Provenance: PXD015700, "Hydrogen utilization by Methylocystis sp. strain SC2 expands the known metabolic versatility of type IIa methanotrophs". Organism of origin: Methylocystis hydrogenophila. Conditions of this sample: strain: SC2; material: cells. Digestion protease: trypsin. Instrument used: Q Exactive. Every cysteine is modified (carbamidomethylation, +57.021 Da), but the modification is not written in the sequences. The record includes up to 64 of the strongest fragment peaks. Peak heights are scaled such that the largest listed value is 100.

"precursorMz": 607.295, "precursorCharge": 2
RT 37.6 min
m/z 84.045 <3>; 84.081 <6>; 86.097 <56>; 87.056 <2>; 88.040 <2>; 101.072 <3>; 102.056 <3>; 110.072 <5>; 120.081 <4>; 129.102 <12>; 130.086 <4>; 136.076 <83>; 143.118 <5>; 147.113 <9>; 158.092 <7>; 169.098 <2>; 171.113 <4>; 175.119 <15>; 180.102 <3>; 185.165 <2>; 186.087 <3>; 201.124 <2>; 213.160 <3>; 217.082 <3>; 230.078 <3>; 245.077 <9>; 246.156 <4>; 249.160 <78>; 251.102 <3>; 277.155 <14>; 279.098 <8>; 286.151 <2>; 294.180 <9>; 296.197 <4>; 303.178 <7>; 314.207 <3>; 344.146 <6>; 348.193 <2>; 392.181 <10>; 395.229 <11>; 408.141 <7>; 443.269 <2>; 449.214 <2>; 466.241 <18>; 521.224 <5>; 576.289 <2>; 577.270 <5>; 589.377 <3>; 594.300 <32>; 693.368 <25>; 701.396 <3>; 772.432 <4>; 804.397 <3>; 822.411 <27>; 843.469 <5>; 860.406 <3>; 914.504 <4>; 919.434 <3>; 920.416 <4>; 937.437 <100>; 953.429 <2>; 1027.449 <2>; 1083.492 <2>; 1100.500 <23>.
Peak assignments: imm. E-18 = 84.045, imm. L/I = 86.097, imm. D = 88.040, imm. Q = 101.072, imm. E = 102.056, imm. Y = 136.076, y1-17 = 158.092, y1 = 175.119, int DE-28 = 217.082, int DE = 245.077, a2 = 249.160, int YD-28 = 251.102, b2 = 277.155, int YD = 279.098, y2-17 = 286.151, y2 = 303.178, int DEV = 344.146, b3 = 392.181, int YDE = 408.141, y3-17 = 449.214, y3 = 466.241, b4 = 521.224, y4-18 = 576.289, y4-17 = 577.270, y4 = 594.300, y5 = 693.368, y6-18 = 804.397, y6 = 822.411, y7-18 = 919.434, y7-17 = 920.416, y7 = 937.437, y8 = 1100.500
Candidates, best first:
1) IYDEVQYQR (prob. 0.99)
Modifications: none
Calculated monoisotopic mass: 1212.5775 Da
Bond coverage: 8 of 8
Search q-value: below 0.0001
Neutral mass: 1212.575 Da
Stretches of unproven order: none